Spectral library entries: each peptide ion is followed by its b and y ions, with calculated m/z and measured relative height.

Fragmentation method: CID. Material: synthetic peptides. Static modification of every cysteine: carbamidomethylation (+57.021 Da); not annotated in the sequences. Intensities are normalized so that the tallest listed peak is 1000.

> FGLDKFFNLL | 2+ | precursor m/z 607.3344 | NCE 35
(205.097 | 40) "b2"
(245.186 | 100) "y2"
(318.181 | 50) "b3"
(359.229 | 50) "y3"
(433.208 | 160) "b4"
(485.245 | 200) "b8++"
(505.289 | 80) "y8++"
(506.297 | 60) "y4"
(533.800 | 800) "y9++"
(541.787 | 1000) "b9++"
(561.303 | 180) "b5"
(653.366 | 60) "y5"
(708.372 | 140) "b6"
(781.461 | 100) "y6"
(855.440 | 250) "b7"
(896.488 | 190) "y7"
(969.483 | 430) "b8"
(1009.572 | 90) "y8"
(1066.593 | 70) "y9"
(1082.567 | 150) "b9"

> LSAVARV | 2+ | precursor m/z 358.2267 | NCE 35
(118.086 | 10) "y1"
(201.123 | 440) "b2"
(258.169 | 60) "y5++"
(272.160 | 50) "b3"
(274.187 | 30) "y2"
(299.687 | 70) "b6++"
(301.685 | 10) "y6++"
(345.224 | 300) "y3"
(371.229 | 90) "b4"
(442.266 | 10) "b5"
(444.293 | 250) "y4"
(515.330 | 1000) "y5"
(598.367 | 50) "b6"
(602.362 | 210) "y6"

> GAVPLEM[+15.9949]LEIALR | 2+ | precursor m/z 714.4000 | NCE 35
(359.240 | 20) "y3"
(472.324 | 20) "y4"
(601.367 | 1000) "y5"
(650.371 | 70) "y11++"
(861.486 | 20) "y7"
(956.476 | 10) "b9"
(990.529 | 20) "y8"
(1069.560 | 20) "b10"
(1200.666 | 80) "y10"

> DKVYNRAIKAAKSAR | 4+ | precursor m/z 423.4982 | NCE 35
(244.129 | 20) "b2"
(302.182 | 40) "y6++"
(333.188 | 70) "y3"
(343.198 | 20) "b3"
(410.903 | 60) "b11+++"
(450.265 | 410) "y12+++"
(453.602 | 30) "b12+++"
(458.290 | 10) "y9++"
(461.283 | 30) "y4"
(482.612 | 10) "b13+++"
(483.288 | 1000) "y13+++"
(525.986 | 20) "y14+++"
(532.320 | 30) "y5"
(603.357 | 30) "y6"

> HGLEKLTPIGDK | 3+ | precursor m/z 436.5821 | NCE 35
(147.113 | 67) "y1"
(195.088 | 67) "b2"
(262.140 | 13) "y2"
(265.153 | 280) "y5++"
(283.158 | 40) "b5++"
(308.172 | 53) "b3"
(315.676 | 120) "y6++"
(319.161 | 80) "y3"
(339.700 | 200) "b6++"
(372.219 | 67) "y7++"
(390.224 | 533) "b7++"
(432.245 | 27) "y4"
(495.293 | 67) "b9++"
(500.787 | 13) "y9++"
(523.803 | 40) "b10++"
(529.298 | 1000) "y5"
(557.329 | 80) "y10++"
(565.309 | 320) "b5"
(581.317 | 427) "b11++"
(585.840 | 240) "y11++"
(630.346 | 387) "y6"
(678.393 | 40) "b6"
(743.430 | 120) "y7"
(779.441 | 80) "b7"

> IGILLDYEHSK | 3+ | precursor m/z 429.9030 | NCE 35
(171.113 | 40) "b2"
(284.197 | 40) "b3"
(332.158 | 80) "y5++"
(371.204 | 10) "y3"
(389.672 | 30) "y6++"
(397.281 | 20) "b4"
(446.214 | 110) "y7++"
(500.246 | 10) "y4"
(502.756 | 320) "y8++"
(559.298 | 220) "y9++"
(587.809 | 1000) "y10++"
(625.392 | 20) "b6"
(663.310 | 20) "y5"
(778.337 | 40) "y6"
(891.421 | 30) "y7"

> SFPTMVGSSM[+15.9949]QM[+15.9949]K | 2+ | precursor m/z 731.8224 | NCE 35
(564.249 | 30) "b5"
(569.242 | 30) "y4"
(614.772 | 1000) "y11++"
(656.274 | 40) "y5"
(663.317 | 70) "b6"
(688.306 | 10) "y12++"
(720.339 | 20) "b7"
(743.306 | 50) "y6"
(800.328 | 260) "y7"
(807.371 | 10) "b8"
(894.403 | 20) "b9"
(899.396 | 110) "y8"
(1030.437 | 30) "y9"
(1041.438 | 10) "b10"
(1131.484 | 10) "y10"
(1228.537 | 30) "y11"
(1316.532 | 20) "b12"

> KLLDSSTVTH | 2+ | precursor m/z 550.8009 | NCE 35
(156.077 | 94) "y1"
(242.186 | 109) "b2"
(257.124 | 312) "y2"
(355.270 | 109) "b3"
(356.193 | 94) "y3"
(422.742 | 31) "b8++"
(457.241 | 78) "y4"
(470.297 | 500) "b4"
(473.266 | 47) "b9++"
(486.753 | 47) "y9++"
(544.273 | 94) "y5"
(557.329 | 16) "b5"
(631.305 | 656) "y6"
(644.361 | 47) "b6"
(745.409 | 78) "b7"
(746.332 | 547) "y7"
(844.477 | 406) "b8"
(859.416 | 1000) "y8"
(945.525 | 750) "b9"
(972.500 | 781) "y9"

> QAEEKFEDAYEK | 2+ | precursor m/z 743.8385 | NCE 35
(276.155 | 130) "y2"
(329.146 | 43) "b3"
(439.219 | 174) "y3"
(458.188 | 43) "b4"
(510.256 | 1000) "y4"
(515.248 | 87) "y8++"
(524.733 | 43) "b9++"
(579.769 | 217) "y9++"
(586.283 | 87) "b5"
(625.283 | 261) "y5"
(644.291 | 174) "y10++"
(670.786 | 174) "b11++"
(679.809 | 304) "y11++"
(733.352 | 43) "b6"
(754.325 | 217) "y6"
(862.394 | 43) "b7"
(901.394 | 609) "y7"
(977.421 | 348) "b8"
(1029.489 | 304) "y8"
(1158.531 | 174) "y9"
(1211.521 | 43) "b10"
(1287.574 | 130) "y10"
(1340.564 | 130) "b11"